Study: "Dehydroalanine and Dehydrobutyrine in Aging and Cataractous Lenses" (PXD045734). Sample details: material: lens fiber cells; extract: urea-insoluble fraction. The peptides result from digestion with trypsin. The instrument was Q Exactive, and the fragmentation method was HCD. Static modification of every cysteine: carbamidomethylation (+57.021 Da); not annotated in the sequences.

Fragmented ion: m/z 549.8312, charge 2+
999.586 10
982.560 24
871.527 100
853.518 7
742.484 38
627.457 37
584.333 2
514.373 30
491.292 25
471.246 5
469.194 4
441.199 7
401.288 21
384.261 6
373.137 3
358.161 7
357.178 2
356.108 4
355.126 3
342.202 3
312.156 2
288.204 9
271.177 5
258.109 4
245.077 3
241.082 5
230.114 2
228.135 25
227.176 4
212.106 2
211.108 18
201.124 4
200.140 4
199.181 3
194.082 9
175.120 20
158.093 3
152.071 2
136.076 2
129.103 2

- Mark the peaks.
  175.120: y(1) +R | 288.204: y(2) +L | 401.288: y(3) +L | 514.373: y(4) +I | 627.457: y(5) +I | 742.484: y(6) +D | 871.527: y(7) +E | 999.586: y(8) +Q | 228.135: b(2) +VQ | 357.178: b(3) +E | 158.093: y(1)-NH3 | 271.177: y(2)-NH3 | 384.261: y(3)-NH3 | 853.518: y(7)-H2O | 982.560: y(8)-NH3 | 491.292: y(8)-H2O 2+ | 211.108: b(2)-NH3 | 200.140: a(2) | 199.181: internal II-CO | 227.176: internal II | 230.114: internal QE-CO | 245.077: internal ED | 258.109: internal QE | 342.202: internal DII | 355.126: internal QED-H2O | 358.161: internal EDI | 373.137: internal QED | 471.246: internal EDII

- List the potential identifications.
  VQEDIILLR
Match probability: 99%